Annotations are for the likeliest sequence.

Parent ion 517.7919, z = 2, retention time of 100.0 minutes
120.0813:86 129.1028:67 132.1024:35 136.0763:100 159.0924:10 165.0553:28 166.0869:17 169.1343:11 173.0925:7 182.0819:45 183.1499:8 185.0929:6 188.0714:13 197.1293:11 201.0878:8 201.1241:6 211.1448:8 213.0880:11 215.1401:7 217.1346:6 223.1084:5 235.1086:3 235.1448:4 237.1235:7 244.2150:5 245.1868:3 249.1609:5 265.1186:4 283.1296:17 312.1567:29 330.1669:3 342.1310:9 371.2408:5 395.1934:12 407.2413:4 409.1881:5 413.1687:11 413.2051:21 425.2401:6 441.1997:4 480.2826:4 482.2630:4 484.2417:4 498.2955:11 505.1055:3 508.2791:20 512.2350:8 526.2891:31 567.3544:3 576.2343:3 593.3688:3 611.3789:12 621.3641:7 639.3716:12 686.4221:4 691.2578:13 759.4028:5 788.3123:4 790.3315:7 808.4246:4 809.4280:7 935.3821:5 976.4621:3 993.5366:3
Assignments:
mz,ion
136.0763,imm(Y)
182.0819,y1
183.1499,a2
211.1448,b2
265.1186,y2-H2O
283.1296,y2
312.1567,PVD internal
330.1669,DTL internal
413.2051,PVDT internal
425.2401,b4
498.2955,a5
508.2791,b5-H2O
526.2891,b5
611.3789,a6
621.3641,b6-H2O
639.3716,b6
Peptide call: IPVDTLITY (0.95)
PTMs: none | Bonds covered: 6 of 8 | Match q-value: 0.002 | Protein: 3',5'-cyclic-AMP phosphodiesterase 4D (PDE4D, Q08499) | Taxon: Homo sapiens | Neutral mass: 1033.569 Da | Residues the ladder does not order: I1-P2, V3-D4

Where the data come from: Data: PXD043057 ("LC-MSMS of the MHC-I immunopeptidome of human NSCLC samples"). The sample was obtained from Homo sapiens. Sample conditions: material: lung tumor tissue; clinical group: non-small cell lung carcinoma; extract: MHC class I immunoprecipitation (W6/32), eluted peptides. There was no protease digestion in this experiment. These spectra were measured on orbitrap.